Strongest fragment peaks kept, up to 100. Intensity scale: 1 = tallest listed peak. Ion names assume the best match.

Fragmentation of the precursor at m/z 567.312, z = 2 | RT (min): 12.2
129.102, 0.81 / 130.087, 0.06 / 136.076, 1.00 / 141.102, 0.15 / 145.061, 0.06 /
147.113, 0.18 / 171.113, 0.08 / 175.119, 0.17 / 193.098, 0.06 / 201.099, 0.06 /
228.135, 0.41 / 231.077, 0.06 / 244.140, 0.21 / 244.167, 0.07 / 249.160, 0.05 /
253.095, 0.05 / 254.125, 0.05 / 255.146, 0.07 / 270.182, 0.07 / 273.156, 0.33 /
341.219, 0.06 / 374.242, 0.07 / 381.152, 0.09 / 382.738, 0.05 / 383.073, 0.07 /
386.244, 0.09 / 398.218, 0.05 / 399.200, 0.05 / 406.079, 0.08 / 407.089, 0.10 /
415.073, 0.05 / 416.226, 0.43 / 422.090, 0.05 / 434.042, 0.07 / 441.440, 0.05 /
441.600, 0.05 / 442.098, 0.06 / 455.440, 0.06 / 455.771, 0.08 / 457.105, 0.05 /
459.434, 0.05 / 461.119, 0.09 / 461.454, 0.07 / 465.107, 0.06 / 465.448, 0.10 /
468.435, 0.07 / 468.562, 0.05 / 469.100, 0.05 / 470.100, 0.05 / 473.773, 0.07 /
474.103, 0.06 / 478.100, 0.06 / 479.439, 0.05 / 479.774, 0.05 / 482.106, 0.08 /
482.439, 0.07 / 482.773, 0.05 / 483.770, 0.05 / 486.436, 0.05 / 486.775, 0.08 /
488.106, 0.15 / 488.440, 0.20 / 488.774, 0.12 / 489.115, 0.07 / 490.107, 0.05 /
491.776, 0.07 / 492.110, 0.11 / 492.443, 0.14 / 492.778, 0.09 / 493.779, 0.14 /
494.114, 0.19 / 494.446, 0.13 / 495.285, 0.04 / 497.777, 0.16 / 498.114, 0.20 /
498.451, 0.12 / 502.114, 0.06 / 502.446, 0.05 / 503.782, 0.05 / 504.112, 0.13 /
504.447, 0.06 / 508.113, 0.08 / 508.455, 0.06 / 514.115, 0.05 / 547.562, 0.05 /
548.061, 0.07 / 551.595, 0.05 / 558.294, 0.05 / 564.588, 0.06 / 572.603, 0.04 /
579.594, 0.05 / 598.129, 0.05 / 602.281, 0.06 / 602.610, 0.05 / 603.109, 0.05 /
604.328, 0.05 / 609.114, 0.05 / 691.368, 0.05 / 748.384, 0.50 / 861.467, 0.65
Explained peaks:
147.113 → y_1
374.242 → y_3
604.328 → y_5
691.368 → y_6
748.384 → y_7
861.467 → y_8
495.285 → y_9++
145.061 → b_1
273.156 → b_2
386.244 → b_3
129.102 → y_1-H2O
130.087 → y_1-NH3
486.775 → y_9-NH3++
255.146 → b_2-H2O
Possible identities:
1. (cam)-SKIGSTENLK, 0.80
2. SK(cam)IGSTENLK, 0.10
The site of the modification is ambiguous.

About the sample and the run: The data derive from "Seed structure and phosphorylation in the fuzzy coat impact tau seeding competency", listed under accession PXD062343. Taxon: Homo sapiens. The sample: treatment: SAPK4 (MAPK13) kinase. The protein sample was treated with trypsin for digestion. The measurements used Orbitrap Exploris 480 as the mass spectrometer and HCD for fragmentation.